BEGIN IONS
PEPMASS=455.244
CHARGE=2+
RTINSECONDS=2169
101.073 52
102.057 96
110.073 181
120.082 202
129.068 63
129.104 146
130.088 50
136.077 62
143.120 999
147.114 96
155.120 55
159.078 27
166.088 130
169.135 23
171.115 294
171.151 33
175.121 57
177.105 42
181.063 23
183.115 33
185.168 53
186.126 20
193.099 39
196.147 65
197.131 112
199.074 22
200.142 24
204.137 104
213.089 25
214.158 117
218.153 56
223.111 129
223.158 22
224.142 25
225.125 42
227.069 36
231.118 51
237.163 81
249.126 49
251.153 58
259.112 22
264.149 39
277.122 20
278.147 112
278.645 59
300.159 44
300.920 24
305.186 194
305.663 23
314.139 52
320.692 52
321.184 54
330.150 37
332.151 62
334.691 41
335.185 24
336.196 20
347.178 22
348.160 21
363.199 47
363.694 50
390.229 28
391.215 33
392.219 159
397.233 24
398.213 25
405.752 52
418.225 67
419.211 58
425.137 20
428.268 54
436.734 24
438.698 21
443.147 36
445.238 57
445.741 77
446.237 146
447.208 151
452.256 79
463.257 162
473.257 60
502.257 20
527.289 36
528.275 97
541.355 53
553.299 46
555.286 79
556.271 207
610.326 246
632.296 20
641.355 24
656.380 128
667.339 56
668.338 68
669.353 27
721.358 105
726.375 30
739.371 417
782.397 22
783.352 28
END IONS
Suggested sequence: GIEFASSAK [high]
Modified residues: none; Elemental formula: C40H64N10O14; Calculated monoisotopic mass: 908.4603 Da; Explained intensity: 46%; Backbone bonds with an ion: 7 of 8; Order not shown by the fragments: G1-I2
Annotation:
147.114 y1 +K
218.153 y2 +A
305.186 y3 +S
392.219 y4 +S
463.257 y5 +A
610.326 y6 +F
739.371 y7 +E
171.115 b2 +GI
300.159 b3 +E
129.104 y1-18
130.088 y1-17
200.142 y2-18
721.358 y7-18
143.120 a2
446.237 prec-18^2
159.078 internal AS
249.126 internal EF-28
259.112 internal EF-18
277.122 internal EF
330.150 internal EFA-18
348.160 internal EFA
102.057 E immonium
120.082 F immonium

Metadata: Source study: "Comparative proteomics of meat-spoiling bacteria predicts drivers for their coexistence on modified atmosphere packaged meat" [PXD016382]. Recorded for this sample: material: bacterial cells; medium: meat simulation medium; time: exponential growth phase. The proteins had been digested by trypsin. Instrument: Q Exactive HF-X; fragmentation: HCD.